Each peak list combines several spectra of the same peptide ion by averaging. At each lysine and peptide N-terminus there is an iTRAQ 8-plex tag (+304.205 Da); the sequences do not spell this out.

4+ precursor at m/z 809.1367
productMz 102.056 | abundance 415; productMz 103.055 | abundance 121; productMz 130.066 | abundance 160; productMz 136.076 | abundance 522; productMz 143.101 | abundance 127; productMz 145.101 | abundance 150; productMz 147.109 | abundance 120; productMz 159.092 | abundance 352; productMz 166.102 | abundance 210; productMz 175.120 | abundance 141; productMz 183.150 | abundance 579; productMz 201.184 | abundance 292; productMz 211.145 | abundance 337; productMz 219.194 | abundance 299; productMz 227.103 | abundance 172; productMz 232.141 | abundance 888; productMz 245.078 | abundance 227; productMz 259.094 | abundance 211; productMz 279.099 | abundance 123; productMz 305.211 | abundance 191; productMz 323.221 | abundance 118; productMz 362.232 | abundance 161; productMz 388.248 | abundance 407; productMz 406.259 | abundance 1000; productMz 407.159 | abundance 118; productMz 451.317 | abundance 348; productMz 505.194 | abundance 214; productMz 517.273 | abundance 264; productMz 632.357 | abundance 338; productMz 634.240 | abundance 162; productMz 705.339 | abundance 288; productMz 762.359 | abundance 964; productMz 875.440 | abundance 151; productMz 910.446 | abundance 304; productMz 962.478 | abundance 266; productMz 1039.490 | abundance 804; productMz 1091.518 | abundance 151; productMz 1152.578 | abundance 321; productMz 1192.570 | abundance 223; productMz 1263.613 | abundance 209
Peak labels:
ion	m/z
y_1	175.120
y_2	232.141
y_5	517.273
y_7	705.339
y_8	762.359
y_9	875.440
y_10	962.478
y_11	1091.518
y_12	1192.570
y_13	1263.613
b_1	406.259
b_3	632.357
b_5	910.446
b_6	1039.490
b_7	1152.578
internal PI-CO	183.150
internal PI	211.145
internal PE	227.103
internal DE	245.078
internal YD	279.099
internal FSGD	407.159
internal PEYD	505.194
internal PEYDE	634.240
imm E	102.056
imm Y	136.076
imm W	159.092
cleaved tag	305.211
Call: TPEYDELFSGDPIW[+15.9949]ATESIGGMGLDGR
Conf.: very likely
Not ruled out: TPEYDELFSGDP[+15.9949]IWATESIGGMGLDGR (long shot)
Localization is not certain.
Modified residues: oxidation on W14
Calculated monoisotopic mass: 3232.5177 Da
Protein match: Formate acetyltransferase 1 (pflB, P09373)
Position in protein: 321-347
Taxon: Escherichia coli
Residues whose order the peaks leave open: P2-E3, Y4-D5, F8-W14, G21-M22, G23-D25

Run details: The sample was prepared from Escherichia coli. Precursor fragmentation: HCD.